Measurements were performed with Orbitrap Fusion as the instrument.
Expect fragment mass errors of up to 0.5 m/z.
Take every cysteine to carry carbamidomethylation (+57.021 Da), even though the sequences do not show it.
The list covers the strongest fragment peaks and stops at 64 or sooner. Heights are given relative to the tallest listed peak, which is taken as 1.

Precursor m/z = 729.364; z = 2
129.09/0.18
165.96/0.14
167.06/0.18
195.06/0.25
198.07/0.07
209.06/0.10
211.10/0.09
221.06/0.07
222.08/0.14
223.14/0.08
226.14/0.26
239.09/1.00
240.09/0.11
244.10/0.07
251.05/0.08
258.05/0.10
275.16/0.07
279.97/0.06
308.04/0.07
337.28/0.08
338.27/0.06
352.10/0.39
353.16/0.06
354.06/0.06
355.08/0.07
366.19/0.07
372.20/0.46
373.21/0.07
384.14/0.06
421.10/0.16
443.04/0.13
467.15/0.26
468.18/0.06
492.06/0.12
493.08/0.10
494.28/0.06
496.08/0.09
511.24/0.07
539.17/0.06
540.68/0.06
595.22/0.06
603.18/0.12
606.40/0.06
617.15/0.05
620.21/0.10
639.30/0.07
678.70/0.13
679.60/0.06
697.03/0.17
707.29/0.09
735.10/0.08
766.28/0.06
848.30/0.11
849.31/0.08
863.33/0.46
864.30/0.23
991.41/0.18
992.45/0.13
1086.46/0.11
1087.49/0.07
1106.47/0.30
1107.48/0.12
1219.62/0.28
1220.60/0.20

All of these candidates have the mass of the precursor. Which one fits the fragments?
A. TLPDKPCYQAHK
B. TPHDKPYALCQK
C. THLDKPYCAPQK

C, peptide THLDKPYCAPQK.

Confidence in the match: 99%
Labelled peaks:
y_2	275.16
y_3	372.20
y_5	603.18
y_6	766.28
y_7	863.33
y_8	991.41
y_9	1106.47
y_10	1219.62
y_11²⁺	678.70
b_2	239.09
b_3	352.10
b_4	467.15
b_5	595.22
b_9	1086.46
y_1-H2O	129.09
y_2-NH3	258.05
y_3-NH3	355.08
b_2-H2O	221.06
a_2	211.10
b_3 13C	353.16
y_3 13C	373.21
b_4 13C	468.18
y_7 13C	864.30
y_8 13C	992.45
b_9 13C	1087.49
y_9 13C	1107.48
y_10 13C	1220.60